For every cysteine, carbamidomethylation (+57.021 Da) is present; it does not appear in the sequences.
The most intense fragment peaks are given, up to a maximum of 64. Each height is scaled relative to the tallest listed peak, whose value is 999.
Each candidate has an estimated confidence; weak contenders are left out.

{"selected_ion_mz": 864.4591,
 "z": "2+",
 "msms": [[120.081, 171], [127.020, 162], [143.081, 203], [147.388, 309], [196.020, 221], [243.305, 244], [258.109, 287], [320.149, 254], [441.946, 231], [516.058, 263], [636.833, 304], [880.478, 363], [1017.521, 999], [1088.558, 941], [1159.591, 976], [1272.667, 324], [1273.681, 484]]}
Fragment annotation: 1017.521: y9 | 1088.558: y10 +A | 1159.591: y11 +A | 1272.667: y12 +L | 636.833: y12++ | 143.081: b2 +AA | 258.109: b3 +D | 1273.681: y12 13C
Peptide call: AADVVLAAHYASEAALR - fairly high
Modified residues: none
Chemical formula: C76H122N22O24
Error: +2.0 ppm
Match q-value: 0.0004
Protein: Proliferation-associated protein 2G4 (LOC113500761, A0A7E5W9Y2)
Location: 135-151
Organism: Trichoplusia ni
Measured neutral mass: 1726.904 Da

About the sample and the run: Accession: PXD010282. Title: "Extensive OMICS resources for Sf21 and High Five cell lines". Species in the dataset: Spodoptera frugiperda and Trichoplusia ni. The sample: strain: High Five; material: cells; extract: tryptic peptides, high pH reversed-phase prefractionated; method: MaxQuant Andromeda peak list, HCD FTMS. Cleavage enzyme: trypsin. Multiply charged fragments may be listed at their singly charged m/z, since the data were charge-deconvoluted.